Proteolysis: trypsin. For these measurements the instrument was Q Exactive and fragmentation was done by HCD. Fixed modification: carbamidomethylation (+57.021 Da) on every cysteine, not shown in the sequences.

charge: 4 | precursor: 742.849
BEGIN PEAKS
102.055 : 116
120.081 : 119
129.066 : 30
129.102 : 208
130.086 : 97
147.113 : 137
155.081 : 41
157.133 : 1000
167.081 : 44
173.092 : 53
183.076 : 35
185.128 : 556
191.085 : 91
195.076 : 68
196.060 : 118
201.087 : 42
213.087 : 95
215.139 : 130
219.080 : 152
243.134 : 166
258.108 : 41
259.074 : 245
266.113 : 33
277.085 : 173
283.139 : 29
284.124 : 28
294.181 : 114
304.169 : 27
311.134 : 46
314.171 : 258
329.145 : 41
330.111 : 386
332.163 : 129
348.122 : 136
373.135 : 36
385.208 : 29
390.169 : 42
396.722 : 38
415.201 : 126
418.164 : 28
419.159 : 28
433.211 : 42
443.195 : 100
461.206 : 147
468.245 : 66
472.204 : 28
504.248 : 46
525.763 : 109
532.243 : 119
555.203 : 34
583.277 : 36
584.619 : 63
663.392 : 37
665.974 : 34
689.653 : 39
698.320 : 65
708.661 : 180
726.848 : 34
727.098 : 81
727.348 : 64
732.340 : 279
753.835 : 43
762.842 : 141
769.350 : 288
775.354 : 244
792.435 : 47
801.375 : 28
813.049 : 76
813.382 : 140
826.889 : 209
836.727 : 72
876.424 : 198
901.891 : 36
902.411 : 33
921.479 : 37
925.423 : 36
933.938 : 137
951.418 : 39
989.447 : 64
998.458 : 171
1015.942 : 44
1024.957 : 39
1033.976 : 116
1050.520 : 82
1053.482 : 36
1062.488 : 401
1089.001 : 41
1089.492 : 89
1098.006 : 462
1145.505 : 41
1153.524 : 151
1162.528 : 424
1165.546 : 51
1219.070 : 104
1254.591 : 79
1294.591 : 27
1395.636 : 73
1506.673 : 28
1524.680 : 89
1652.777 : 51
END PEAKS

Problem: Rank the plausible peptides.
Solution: ALEM[Oxidation]AIEAGAEDVKETEDEEERNVFK, near certain

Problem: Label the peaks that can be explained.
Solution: Imm-E (102.055), Imm-F (120.081), AG internal (129.066), y(1)-H2O (129.102), y(1)-NH3 (130.086), y(1) (147.113), a(2) (157.133), EA-CO internal (173.092), EA-H2O internal (183.076), b(2) (185.128), M[Oxidation]A-CO internal (191.085), EA internal (201.087), LE-CO internal (215.139), M[Oxidation]A internal (219.080), LE internal (243.134), EAG internal (258.108), EM[Oxidation]-H2O internal (259.074), EM[Oxidation] internal (277.085), y(2) (294.181), b(3) (314.171), EAGA internal (329.145), EM[Oxidation]A-H2O internal (330.111), M[Oxidation]AI internal (332.163), EM[Oxidation]A internal (348.122), GAED internal (373.135), AIEA internal (385.208), LEM[Oxidation] internal (390.169), y(6)^2 (396.722), a(4) (433.211), b(4)-H2O (443.195), b(4) (461.206), b(5)-CH4SO (468.245), a(5) (504.248), y(8)^2 (525.763), b(5) (532.243), y(9)^2 (583.277), y(14)^3 (584.619), y(5) (663.392), y(16)^3 (665.974), y(17)^3 (689.653), y(11)^2 (698.320), y(18)^3 (708.661), precursor-CH4SO^4 (726.848), precursor-CH4SO^4 13C (727.098), precursor-CH4SO^4 13C2 (727.348), y(19)^3 (732.340), y(12)-H2O^2 (753.835), y(12)^2 (762.842), y(20)^3 (775.354), y(6) (792.435), y(21)^3 (813.049), y(21)^3 13C (813.382), y(13)^2 (826.889), y(22)^3 (836.727), y(14)^2 (876.424), y(7) (921.479), y(15)-NH3^2 (925.423), y(15)^2 (933.938), b(18)-NH3^2 (951.418), y(16)-H2O^2 (989.447), y(16)^2 (998.458), b(19)-NH3^2 (1015.942), y(17)^2 (1033.976), y(8) (1050.520), y(18)-H2O^2 (1053.482), y(18)^2 (1062.488), y(19)-H2O^2 (1089.001), y(19)-NH3^2 (1089.492), y(19)^2 (1098.006), y(20)-H2O^2 (1153.524), y(20)^2 (1162.528), y(9) (1165.546), y(21)^2 (1219.070), y(22)^2 (1254.591), y(10) (1294.591), y(11) (1395.636), y(12)-H2O (1506.673), y(12) (1524.680), y(13) (1652.777)

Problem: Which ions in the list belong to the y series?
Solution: y1, y2, y5, y6, y7, y8, y9, y10, y11, y12, y13, y14, y15, y16, y17, y18, y19, y20, y21 and y22.

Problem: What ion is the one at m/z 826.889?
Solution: The peak at m/z 826.889 is the ion y(13)^2, which here means the last 13 residues (KETEDEEERNVFK), charge 2+.

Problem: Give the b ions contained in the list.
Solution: b2, b3, b4 and b5.

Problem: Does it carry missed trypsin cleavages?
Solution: Missed cleavages: 2; C-terminal to K14 and R22.